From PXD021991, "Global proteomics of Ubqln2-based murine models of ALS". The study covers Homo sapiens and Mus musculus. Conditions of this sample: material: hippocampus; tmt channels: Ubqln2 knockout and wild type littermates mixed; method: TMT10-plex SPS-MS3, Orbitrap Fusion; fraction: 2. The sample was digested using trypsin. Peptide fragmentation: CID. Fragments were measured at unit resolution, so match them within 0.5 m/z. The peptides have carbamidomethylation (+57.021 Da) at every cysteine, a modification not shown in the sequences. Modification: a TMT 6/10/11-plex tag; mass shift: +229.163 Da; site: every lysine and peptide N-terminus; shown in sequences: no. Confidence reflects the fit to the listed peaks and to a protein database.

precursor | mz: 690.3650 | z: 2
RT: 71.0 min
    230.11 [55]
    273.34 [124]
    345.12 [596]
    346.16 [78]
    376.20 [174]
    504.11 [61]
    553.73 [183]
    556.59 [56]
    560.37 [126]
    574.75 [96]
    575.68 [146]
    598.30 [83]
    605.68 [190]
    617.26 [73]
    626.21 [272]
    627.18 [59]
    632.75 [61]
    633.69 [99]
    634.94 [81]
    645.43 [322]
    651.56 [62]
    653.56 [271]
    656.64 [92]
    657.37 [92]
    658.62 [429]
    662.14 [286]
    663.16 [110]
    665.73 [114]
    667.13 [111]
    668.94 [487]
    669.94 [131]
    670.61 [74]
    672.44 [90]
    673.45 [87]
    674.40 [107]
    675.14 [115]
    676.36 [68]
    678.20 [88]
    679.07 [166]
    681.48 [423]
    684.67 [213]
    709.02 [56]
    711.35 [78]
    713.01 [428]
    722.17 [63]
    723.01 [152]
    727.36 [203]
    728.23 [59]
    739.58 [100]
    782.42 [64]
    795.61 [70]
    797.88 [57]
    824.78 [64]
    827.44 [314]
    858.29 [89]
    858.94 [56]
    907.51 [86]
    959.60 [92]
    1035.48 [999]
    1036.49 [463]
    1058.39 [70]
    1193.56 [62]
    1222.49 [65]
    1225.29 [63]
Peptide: DPGVEMTVFR
Match confidence: 95%
Formula: C58[13C]4H99N14[15N]O18S
Calculated monoisotopic mass: 1378.7118 Da
Share of listed intensity explained: 30%
Measured neutral mass: 1378.715 Da
Assignments:
* 345.12 = b1
* 598.30 = b4
* 681.48 = prec-18(2+)
* 727.36 = b5
* 728.23 = b5+i
* 782.42 = y6
* 858.29 = b6
* 959.60 = b7
* 1035.48 = y9
* 1036.49 = y9+i
* 1058.39 = b8